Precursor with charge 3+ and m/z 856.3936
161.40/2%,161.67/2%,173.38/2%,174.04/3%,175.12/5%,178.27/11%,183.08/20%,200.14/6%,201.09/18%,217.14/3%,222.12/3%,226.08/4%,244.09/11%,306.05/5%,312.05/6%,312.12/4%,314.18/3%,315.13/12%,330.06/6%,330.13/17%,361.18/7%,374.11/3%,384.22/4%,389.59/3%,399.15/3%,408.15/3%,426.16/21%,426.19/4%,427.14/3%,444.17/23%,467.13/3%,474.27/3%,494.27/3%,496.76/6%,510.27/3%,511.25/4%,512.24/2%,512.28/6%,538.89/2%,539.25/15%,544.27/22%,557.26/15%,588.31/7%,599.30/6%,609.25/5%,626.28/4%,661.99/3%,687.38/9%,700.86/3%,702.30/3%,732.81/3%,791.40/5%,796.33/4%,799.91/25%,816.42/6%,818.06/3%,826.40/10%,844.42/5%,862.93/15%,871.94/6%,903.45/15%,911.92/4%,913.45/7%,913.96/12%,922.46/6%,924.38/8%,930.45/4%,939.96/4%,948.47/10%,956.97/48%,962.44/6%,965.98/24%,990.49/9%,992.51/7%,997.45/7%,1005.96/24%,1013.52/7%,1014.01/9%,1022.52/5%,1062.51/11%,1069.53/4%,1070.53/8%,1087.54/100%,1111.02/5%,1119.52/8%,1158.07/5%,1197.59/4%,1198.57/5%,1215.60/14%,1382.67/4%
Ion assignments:
175.12: y1 +R
361.18: y3 +GE
474.27: y4 +L
588.31: y5 +N
687.38: y6 +V
816.42: y7 +E
903.45: y8 +S
990.49: y9 +S
1087.54: y10 +P
544.27: y10 2+
1215.60: y11 +Q
700.86: y13 2+ +GK
799.91: y15 2+ +PT
911.92: y17 2+ +GS[+79.9663]
962.44: y18 2+ +T
1005.96: y19 2+ +S
1062.51: y20 2+ +I
1119.52: y21 2+ +N
201.09: b2 +[+42.0106]-SA
330.13: b3 +E
444.17: b4 +N
557.26: b5 +I
1069.53: y10-H2O
1197.59: y11-H2O
1198.57: y11-NH3
599.30: y11-H2O 2+
791.40: y15-NH3 2+
862.93: y17-H3PO4 2+
913.45: y18-H3PO4 2+
956.97: y19-H3PO4 2+
997.45: y19-NH3 2+
1013.52: y20-H3PO4 2+
1111.02: y21-NH3 2+
183.08: b2-H2O
312.12: b3-H2O
426.16: b4-H2O
427.14: b4-NH3
539.25: b5-H2O
626.28: b6-H2O
1382.67: b14-H3PO4
226.08: int EN-H2O
244.09: int EN
314.18: int GKQ
315.13: int AEN
384.22: int PTGK
512.28: int PTGKQ
913.96: y18-H3PO4 2+ isotope
1014.01: y20-H3PO4 2+ isotope
Putative IDs:
1. [+42.0106]-SAENISTGS[+79.9663]PTGKQPSSEVNLGER (very likely, 95%)
Modifications: acetylation on the N-terminus and phosphorylation on S9 | Chemical formula: C101H168N31O45P | Precursor mass error: +1.6 ppm | Matched intensity: 74% | Neutral mass: 2566.159 Da

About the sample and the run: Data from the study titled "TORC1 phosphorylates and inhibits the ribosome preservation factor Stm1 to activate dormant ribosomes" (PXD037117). The study covers Saccharomyces cerevisiae and Homo sapiens. Sample details: extract: phosphopeptides (Fe(III)-IMAC enrichment). MS instrument: Orbitrap Fusion Lumos.